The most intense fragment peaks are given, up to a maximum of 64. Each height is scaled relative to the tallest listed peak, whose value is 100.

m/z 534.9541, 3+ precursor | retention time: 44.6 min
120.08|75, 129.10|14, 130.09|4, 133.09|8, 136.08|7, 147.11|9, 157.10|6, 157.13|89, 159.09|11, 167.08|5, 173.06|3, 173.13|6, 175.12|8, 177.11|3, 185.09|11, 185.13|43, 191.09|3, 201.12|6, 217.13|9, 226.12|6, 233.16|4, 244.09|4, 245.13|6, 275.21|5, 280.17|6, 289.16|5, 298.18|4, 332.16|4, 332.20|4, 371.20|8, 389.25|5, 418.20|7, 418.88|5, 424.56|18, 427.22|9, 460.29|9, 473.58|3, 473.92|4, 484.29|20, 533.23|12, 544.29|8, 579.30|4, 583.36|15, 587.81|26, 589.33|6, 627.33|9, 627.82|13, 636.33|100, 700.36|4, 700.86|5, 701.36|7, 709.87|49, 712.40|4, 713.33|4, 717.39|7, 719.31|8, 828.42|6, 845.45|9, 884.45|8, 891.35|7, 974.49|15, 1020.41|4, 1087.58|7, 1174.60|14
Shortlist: {"AIFPSLEQQEANKK": "very high, 99%"}
Modified residues: none | Error: -0.5 ppm | Intensity explained: 80% | Backbone bonds with an ion: 12 of 13 | Protein's organism: Paracoccus denitrificans | Order not shown by the fragments: A1-I2
Fragment assignments:
636.33,y11(2+)
157.13,a2
120.08,F immonium
709.87,y12(2+)
185.13,b2
587.81,y10(2+)
424.56,y11(3+)
974.49,y8
129.10,y1-18
1174.60,y10
627.82,y11-17(2+)
185.09,int(PS)
217.13,int(FP-28)
147.11,y1
845.45,y7
627.33,y11-18(2+)
427.22,int(PSLE)
460.29,y4
544.29,y9(2+)
1087.58,y9
701.36,y12-17(2+)
717.39,y6
589.33,y5
173.13,int(SL-28)
201.12,int(SL)
245.13,int(FP)
828.42,y7-17
280.17,int(PSL-18)
157.10,int(PS-28)
700.86,y12-18(2+)
167.08,int(PS-18)
389.25,y3
275.21,y2
700.36,y6-17
298.18,int(PSL)
130.09,y1-17
332.16,int(FPS)
579.30,y10-17(2+)
332.20,b3
473.92,y12(3+) iso1
473.58,y12(3+)

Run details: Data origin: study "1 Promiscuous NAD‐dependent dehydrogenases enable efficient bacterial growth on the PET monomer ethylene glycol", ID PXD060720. The sample was obtained from Paracoccus denitrificans SD1. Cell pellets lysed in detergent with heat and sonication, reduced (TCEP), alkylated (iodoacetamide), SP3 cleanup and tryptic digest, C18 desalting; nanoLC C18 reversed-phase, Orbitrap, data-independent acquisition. Recorded for this sample: material: cells. The proteins had been digested by trypsin. MS instrument: Orbitrap Exploris 480 | fragmentation: HCD.